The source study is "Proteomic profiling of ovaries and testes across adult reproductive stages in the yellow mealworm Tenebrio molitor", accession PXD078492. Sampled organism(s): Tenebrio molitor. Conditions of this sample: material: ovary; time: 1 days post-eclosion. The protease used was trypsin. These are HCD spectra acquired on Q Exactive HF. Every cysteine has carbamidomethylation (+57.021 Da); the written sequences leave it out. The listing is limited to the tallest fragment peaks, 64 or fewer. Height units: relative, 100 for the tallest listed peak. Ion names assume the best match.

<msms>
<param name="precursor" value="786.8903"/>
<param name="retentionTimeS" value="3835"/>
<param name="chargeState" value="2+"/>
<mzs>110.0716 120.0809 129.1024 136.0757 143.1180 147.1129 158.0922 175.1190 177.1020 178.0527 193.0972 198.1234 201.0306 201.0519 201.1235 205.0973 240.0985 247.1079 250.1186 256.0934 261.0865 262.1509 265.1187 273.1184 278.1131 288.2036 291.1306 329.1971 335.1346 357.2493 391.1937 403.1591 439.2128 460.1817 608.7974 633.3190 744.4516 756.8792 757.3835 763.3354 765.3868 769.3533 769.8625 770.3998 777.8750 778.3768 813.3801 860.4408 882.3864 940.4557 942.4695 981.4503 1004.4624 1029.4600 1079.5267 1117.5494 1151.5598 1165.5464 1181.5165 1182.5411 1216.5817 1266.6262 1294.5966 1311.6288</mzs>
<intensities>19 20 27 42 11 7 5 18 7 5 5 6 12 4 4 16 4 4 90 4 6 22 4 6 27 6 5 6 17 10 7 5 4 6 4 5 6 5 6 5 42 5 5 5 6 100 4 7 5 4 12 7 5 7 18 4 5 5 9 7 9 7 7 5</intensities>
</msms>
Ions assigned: y1+ at 175.12, y2+ at 262.15, y3+ at 391.19, y5+ at 633.32, y8+ at 1004.46, y9+ at 1117.55, b8+ at 940.46, b11+ at 1311.63, y1-NH3+ at 158.09, b11-NH3+ at 1294.60, precursor-NH3++ at 778.38
Interpretation: [+43.0058]-RANALQNELEESR
Reliability: 60%
Measured neutral mass: 1571.766 Da